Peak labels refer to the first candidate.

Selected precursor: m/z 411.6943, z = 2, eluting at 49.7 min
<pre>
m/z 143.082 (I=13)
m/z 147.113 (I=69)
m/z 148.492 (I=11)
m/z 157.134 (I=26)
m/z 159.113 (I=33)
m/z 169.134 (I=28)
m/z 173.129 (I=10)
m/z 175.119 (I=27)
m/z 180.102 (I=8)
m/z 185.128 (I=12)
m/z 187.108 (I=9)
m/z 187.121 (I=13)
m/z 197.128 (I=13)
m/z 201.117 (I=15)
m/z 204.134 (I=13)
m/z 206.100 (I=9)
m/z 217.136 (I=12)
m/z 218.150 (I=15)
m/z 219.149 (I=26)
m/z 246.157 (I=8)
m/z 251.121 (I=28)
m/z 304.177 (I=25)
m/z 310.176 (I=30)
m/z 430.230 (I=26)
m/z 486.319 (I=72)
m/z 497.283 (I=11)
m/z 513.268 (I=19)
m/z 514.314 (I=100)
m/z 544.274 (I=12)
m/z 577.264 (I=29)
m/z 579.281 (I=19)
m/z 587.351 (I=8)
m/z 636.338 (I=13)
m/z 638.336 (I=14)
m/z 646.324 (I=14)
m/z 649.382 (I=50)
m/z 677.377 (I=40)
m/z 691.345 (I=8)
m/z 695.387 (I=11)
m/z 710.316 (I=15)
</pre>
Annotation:
y1 +K 147.113
y2 +G 204.134
y4 +PE 430.230
y5 +N 544.274
y6 +F 691.345
y2-17 187.108
a2 251.121
Proposed peptides:
  MFNPEGK: very high, 98%
PTMs: none
Chemical formula: C36H55N9O11S
Calculated mass: 821.3742 Da
Error: -0.2 ppm
Cleavages seen: 5 of 6
Order not shown by the fragments: P4-E5

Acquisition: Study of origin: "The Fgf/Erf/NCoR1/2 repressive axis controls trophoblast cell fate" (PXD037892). The sample derives from Mus musculus. The study asks how Fgf/Erk signalling inhibition in mouse trophoblast stem cells turns the repressor Erf into a partner of the NCoR1/2 co-repressor complex to drive differentiation. Flag-tagged Erf or Tbl1x was pulled down from nuclear extracts of PD0325901-treated cells and interactors were identified by mass spectrometry. These two runs are Tbl1x-3xFlag pull-downs after PD treatment. Sample details: strain: TSGFP trophoblast stem cell line; material: trophoblast stem cells; genotype: Tbl1x-3xFlag overexpression; treatment: PD0325901; dose: 3 µM; extract: anti-FLAG co-immunoprecipitation of nuclear extract, on-bead digest; method: Orbitrap Fusion Lumos. Digestion: trypsin. Peptide fragmentation: HCD.